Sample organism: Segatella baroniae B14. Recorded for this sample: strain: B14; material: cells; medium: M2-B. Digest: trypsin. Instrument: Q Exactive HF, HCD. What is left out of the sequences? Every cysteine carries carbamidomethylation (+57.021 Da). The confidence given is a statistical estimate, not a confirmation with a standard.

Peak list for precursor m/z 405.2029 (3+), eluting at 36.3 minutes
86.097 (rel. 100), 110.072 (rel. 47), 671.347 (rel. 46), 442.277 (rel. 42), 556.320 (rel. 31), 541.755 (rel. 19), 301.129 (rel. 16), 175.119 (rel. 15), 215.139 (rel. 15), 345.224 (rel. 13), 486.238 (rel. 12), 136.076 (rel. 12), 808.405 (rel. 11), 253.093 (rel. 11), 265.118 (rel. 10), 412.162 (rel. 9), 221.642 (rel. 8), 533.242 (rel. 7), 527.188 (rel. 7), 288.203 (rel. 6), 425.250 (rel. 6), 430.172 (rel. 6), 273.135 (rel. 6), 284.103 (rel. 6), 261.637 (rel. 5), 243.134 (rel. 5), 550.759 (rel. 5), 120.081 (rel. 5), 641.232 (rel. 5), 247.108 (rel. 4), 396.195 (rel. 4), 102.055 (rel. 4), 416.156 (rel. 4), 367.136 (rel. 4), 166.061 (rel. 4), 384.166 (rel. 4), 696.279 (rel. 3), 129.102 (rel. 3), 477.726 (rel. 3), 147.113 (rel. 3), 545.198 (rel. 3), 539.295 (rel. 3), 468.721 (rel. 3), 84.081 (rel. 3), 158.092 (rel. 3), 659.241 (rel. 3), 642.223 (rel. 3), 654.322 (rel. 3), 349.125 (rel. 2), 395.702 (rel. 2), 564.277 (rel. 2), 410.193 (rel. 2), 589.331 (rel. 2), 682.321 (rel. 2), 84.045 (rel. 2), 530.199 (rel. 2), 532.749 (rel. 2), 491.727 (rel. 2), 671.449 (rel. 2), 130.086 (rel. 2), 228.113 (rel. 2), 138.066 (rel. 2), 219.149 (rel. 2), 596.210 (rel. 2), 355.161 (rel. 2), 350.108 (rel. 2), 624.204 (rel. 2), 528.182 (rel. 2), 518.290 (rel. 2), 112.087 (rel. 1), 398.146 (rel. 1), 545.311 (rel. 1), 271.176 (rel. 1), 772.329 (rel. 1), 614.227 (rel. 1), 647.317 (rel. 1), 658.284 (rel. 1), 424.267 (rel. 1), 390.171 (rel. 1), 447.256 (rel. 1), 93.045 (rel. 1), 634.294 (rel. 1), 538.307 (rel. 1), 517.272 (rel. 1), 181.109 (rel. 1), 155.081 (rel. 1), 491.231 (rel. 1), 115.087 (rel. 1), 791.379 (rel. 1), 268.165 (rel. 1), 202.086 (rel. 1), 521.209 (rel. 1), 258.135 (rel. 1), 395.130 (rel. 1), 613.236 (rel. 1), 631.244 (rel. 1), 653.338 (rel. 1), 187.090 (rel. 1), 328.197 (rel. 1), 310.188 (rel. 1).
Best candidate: IEYHDNPGLR (0.99)
Modifications: none
Matched intensity: 78%
Bond coverage: 9 of 9
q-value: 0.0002
Protein match: Uncharacterized protein (PBR_0808, D8E0I3)
Location: 193-202
Taxon: Segatella baroniae
Residues whose order the peaks leave open: none
Peak assignments: 84.05 [Imm-E-18], 86.10 [Imm-L/I], 102.06 [Imm-E], 110.07 [Imm-H], 112.09 [Imm-R-17], 136.08 [Imm-Y], 155.08 [internal-PG], 158.09 [y_1-17], 175.12 [y_1], 215.14 [a_2], 221.64 [y_4^2+], 243.13 [b_2], 253.09 [internal-HD], 268.17 [internal-PGL], 271.18 [y_2-17], 273.14 [internal-YH-28], 288.20 [y_2], 301.13 [internal-YH], 328.20 [y_3-17], 345.22 [y_3], 367.14 [internal-HDN], 395.70 [y_7-18^2+], 396.20 [y_7-17^2+], 412.16 [internal-EYH-18], 416.16 [internal-YHD], 424.27 [y_4-18], 425.25 [y_4-17], 430.17 [internal-EYH], 442.28 [y_4], 477.73 [y_8-17^2+], 486.24 [y_8^2+], 530.20 [internal-YHDN], 539.30 [y_5-17], 541.76 [y_9-18^2+], 545.20 [internal-EYHD], 550.76 [y_9^2+], 556.32 [y_5], 653.34 [y_6-18], 654.32 [y_6-17], 658.28 [b_5], 671.35 [y_6], 772.33 [b_6], 791.38 [y_7-17], 808.41 [y_7]